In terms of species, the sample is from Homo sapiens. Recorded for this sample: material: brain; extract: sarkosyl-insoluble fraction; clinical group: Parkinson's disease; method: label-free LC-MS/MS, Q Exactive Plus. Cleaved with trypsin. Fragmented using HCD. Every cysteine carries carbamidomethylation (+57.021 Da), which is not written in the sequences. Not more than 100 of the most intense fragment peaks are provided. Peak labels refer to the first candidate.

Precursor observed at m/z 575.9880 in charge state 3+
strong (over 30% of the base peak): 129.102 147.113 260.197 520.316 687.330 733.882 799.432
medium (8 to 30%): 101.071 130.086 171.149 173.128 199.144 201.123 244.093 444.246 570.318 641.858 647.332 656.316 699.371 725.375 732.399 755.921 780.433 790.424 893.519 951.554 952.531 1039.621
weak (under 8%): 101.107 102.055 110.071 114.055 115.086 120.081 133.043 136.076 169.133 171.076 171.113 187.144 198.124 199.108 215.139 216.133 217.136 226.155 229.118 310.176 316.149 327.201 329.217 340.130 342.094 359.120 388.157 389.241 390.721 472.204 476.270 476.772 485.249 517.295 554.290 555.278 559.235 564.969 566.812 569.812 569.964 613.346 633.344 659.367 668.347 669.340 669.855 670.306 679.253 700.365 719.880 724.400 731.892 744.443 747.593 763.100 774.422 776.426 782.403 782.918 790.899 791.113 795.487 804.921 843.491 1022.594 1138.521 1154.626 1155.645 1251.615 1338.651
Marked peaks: 147.11: y1, 260.20: y2, 389.24: y3, 517.30: y4, 744.44: y6, 843.49: y7, 1039.62: y9, 520.32: y9^2, 641.86: y11^2, 699.37: y12^2, 755.92: y13^2, 799.43: y14^2, 216.13: b2, 329.22: b3, 444.25: b4, 687.33: b6, 569.81: b10^2, 733.88: b13^2, 790.42: b14^2, 129.10: y1-18, 130.09: y1-17, 1022.59: y9-17, 633.34: y11-17^2, 198.12: b2-18, 199.11: b2-17, 554.29: b5-18, 555.28: b5-17, 670.31: b6-17, 725.38: b13-17^2, 101.11: a1, 570.32: p-17^3, 171.15: int. VV-28, 173.13: int. SL-28, 199.14: int. VV, 201.12: int. SL, 229.12: int. LD, 244.09: int. DQ, 316.15: int. SLD, 359.12: int. DQD, 472.20: int. LDQD, 485.25: int. RAQE, 101.07: Q immonium, 102.06: E immonium
Matches:
* KSLDQDPVVRAQEIK (99%)
Formula: C74H128N22O25; Matched intensity: 68%; Bonds covered: 12 of 14; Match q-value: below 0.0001; Protein match: Heat shock protein 105 kDa (HSPH1, Q92598); Protein's organism: Homo sapiens; Neutral mass: 1724.942 Da; Stretches of unproven order: Q5-D6, P7-V8